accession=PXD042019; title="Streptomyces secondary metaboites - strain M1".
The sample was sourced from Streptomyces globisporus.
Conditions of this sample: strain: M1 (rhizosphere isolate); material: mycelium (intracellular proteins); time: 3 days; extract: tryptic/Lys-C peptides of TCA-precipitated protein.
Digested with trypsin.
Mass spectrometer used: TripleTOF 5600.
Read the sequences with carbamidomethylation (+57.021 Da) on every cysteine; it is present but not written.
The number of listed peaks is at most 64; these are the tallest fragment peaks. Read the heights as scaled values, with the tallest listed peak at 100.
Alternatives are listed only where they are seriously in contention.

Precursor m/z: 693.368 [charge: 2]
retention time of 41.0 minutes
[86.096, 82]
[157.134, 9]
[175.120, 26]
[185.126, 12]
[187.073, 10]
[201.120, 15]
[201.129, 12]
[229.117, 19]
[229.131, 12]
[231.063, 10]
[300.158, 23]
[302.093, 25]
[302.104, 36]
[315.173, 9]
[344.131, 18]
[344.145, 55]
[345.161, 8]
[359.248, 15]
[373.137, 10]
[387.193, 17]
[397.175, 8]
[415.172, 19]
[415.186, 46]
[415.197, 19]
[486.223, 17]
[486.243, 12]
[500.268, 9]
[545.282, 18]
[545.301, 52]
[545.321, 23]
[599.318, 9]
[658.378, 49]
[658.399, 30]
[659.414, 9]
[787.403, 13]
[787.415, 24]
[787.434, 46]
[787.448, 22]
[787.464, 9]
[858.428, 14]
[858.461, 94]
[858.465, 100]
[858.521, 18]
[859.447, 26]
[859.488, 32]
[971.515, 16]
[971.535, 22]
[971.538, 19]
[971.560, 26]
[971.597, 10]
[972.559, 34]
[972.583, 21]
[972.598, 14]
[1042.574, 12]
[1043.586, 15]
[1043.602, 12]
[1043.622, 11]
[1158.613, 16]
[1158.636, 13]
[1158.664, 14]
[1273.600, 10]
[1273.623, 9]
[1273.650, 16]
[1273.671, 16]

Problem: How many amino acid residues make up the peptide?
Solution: 13 residues in total.

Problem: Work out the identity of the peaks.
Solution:
m/z 175.120: y1 +R
m/z 545.301: y5
m/z 658.378: y6 +L
m/z 787.434: y7 +E
m/z 858.465: y8 +A
m/z 971.560: y9 +L
m/z 1042.574: y10 +A
m/z 229.117: b2 +ID
m/z 344.145: b3 +D
m/z 415.186: b4 +A
m/z 229.131: y2-17
m/z 397.175: b4-18
m/z 201.120: a2
m/z 86.096: L/I immonium

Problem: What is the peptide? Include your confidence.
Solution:
#1 IDDALAELGELAR - very strong

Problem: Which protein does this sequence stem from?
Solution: Isocitrate dehydrogenase [NADP] (SGL43_07311, A0ABM9H9B3), residues 62 to 74; number of other genes with the same peptide: 1.

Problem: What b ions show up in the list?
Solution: b2, b3 and b4.

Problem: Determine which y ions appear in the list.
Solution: y1, y5, y6, y7, y8, y9 and y10.

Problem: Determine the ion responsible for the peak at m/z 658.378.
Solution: m/z 658.378 is due to y6, that is, the last 6 residues (LGELAR), charge 1+.